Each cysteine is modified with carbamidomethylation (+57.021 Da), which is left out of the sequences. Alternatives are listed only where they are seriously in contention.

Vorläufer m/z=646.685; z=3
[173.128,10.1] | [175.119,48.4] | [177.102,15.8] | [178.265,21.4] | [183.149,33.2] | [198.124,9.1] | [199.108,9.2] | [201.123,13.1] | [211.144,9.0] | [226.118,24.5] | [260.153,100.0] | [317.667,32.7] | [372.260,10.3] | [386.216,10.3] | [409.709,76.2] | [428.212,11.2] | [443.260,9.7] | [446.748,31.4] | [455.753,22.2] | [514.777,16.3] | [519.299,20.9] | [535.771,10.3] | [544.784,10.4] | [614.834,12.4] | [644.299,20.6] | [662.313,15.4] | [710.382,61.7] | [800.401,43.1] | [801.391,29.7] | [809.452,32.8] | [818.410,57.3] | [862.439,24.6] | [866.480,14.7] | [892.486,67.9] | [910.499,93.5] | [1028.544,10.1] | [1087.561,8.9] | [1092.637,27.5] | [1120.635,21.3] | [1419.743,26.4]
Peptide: [Delta:H(2)C(2)]-IGRIEDVTPIPSDSTRR
Match confidence: 30%
Could also be: none in contention
Observed mass: 1937.033 Da
Labelled peaks:
173.128  int. VT-CO
175.119  y(1)
183.149  int. PI-CO
199.108  int. TP
201.123  int. VT
211.144  int. PI
260.153  y(4)++
317.667  y(5)++
409.709  y(7)++
446.748  b(8)-H2O++
455.753  b(8)++
514.777  y(9)++
519.299  y(4)
614.834  y(11)++
644.299  int. PSDSTR
710.382  b(6)
800.401  y(7)-H2O
801.391  y(7)-NH3
809.452  b(7)
818.410  y(7)
892.486  b(8)-H2O
910.499  b(8)
1028.544  y(9)
1092.637  a(10)
1120.635  b(10)
1419.743  b(13)

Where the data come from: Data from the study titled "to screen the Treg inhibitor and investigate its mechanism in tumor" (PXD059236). organism=Homo sapiens. Recorded for this sample: strain: HEK293T expressing RUNX1-Clu-Myc; genotype: overexpression of RUNX1-Clu-Myc; treatment: MG132 then Lanatoside C; dose: MG132 5 µM; time: MG132 1 h, then Lanatoside C 6 h. The digesting enzyme was trypsin. Tandem mass spectra were obtained on Orbitrap Fusion Lumos by means of HCD fragmentation.